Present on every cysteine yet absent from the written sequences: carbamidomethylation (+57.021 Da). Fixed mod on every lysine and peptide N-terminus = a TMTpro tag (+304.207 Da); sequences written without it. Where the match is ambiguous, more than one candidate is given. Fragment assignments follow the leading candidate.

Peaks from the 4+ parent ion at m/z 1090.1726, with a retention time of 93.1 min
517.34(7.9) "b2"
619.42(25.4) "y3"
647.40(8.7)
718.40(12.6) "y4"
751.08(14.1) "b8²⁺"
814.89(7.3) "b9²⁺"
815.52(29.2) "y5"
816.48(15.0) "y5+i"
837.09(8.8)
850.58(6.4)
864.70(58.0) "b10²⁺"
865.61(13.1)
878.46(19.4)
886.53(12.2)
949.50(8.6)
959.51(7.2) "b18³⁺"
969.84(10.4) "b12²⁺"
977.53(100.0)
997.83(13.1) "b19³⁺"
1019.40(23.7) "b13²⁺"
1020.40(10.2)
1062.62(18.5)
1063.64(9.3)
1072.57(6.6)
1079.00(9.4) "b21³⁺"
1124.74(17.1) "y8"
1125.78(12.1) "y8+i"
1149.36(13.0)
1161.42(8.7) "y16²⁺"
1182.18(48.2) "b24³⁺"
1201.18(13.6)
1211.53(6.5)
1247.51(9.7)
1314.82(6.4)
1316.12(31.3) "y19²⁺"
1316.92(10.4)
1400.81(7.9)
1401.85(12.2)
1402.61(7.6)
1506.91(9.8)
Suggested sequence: IVPEPLKN[+0.9840]QVPIVPVPLKDQDPLVPVPAK, 0.80; or other, 0.20

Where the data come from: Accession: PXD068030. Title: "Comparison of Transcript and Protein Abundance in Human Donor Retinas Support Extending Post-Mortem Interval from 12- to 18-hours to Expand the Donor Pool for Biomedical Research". Material from Homo sapiens was analysed. Experimental condition: material: retina (macular punch inferior to fovea); mixed in multiplex: post-mortem interval 12 h and 18 h, 7 donors; fraction: high pH fraction 34% acetonitrile. The digesting enzyme was trypsin. Instrument and fragmentation method: Orbitrap Eclipse, CID. Fragments were measured at unit resolution, so match them within 0.5 m/z.